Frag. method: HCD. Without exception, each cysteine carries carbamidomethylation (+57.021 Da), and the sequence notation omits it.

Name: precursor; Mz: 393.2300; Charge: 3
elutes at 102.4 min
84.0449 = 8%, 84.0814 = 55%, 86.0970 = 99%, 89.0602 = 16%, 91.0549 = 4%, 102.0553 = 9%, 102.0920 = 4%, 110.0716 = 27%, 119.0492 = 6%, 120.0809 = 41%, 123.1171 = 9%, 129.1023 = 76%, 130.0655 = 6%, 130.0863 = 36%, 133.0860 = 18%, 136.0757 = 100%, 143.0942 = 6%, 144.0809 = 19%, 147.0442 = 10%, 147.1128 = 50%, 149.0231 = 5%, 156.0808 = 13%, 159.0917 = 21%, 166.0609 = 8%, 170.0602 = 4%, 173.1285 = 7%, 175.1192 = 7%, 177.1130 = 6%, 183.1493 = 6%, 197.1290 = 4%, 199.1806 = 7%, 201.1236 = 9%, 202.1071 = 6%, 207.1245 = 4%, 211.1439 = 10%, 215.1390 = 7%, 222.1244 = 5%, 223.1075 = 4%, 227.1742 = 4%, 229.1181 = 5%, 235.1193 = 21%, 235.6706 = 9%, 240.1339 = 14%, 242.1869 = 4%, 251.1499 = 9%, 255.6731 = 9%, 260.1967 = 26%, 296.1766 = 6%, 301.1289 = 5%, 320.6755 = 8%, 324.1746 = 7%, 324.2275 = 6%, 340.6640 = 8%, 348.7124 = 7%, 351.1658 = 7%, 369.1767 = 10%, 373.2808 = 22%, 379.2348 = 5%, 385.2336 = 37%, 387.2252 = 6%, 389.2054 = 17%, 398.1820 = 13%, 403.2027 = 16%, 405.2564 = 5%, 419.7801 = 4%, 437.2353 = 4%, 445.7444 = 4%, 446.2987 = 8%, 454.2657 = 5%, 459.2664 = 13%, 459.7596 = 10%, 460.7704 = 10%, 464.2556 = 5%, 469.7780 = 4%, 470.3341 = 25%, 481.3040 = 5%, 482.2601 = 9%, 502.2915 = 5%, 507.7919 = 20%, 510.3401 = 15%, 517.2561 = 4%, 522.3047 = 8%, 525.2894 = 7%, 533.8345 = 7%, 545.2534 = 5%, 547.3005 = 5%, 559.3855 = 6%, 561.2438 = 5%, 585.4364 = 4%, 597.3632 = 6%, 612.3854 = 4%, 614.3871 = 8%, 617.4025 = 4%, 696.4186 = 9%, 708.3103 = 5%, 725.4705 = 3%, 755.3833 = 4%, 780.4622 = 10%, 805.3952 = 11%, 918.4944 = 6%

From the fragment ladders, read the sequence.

The precursor at m/z 393.2300, charge 3+, has a neutral mass of 1176.668 Da.

The y ions, taken from the C-terminus, build up from water plus a proton (19.018):
y1 147.1128: +128.0950 = K
y2 260.1967: +113.0839 = L/I
y3 373.2808: +113.0841 = L/I
y4 510.3401: +137.0593 = H
y5 696.4186: +186.0785 = W
Difference between MH+ and the last y ion: 481.26 = an unread stretch

b series read N-terminus first; origin at a proton (1.007):
b(n) 240.1339: +239.1266 = an unread stretch
b(n) 369.1767: +129.0428 = E
b(n) 482.2601: +113.0834 = L/I
b(n) 805.3952: +323.1351 = possibly H + W
The whole peptide (MH+ - H2O) lies 354.27 above the last b ion, matching an unread stretch

These singly charged ions give only part of the sequence: (239.1266 Da)ELWHLLK. Mass does not tell L from I, so L stands for either.

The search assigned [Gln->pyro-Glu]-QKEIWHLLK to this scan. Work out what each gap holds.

[Gln->pyro-Glu]-QK accounts for the 239.1266 gap (calc. 239.127).
Total: 1176.666 Da calculated, 1176.668 Da from the precursor.

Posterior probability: 99%
Peaks accounted for:
- L/I immonium, 86.0970
- y1-H2O, 129.1023
- K-NH3 immonium, 84.0814
- y1, 147.1128
- y1-NH3, 130.0863
- H immonium, 110.0716
- y2, 260.1967
- y3, 373.2808
- W immonium, 159.0917
- b6++, 403.2027
- y4, 510.3401
- b2, 240.1339
- b6, 805.3952
- y7-H2O++, 460.7704
- b3, 369.1767
- E immonium, 102.0553
- y5, 696.4186
- b4, 482.2601
- y4++, 255.6731
- a1, 84.0449
- y5++, 348.7124
- b3-H2O, 351.1658
- p-H2O+++, 387.2252
- a4, 454.2657
- y6++, 405.2564
- b2-H2O, 222.1244
- y7++, 469.7780
- y2-H2O, 242.1869
- b2-NH3, 223.1075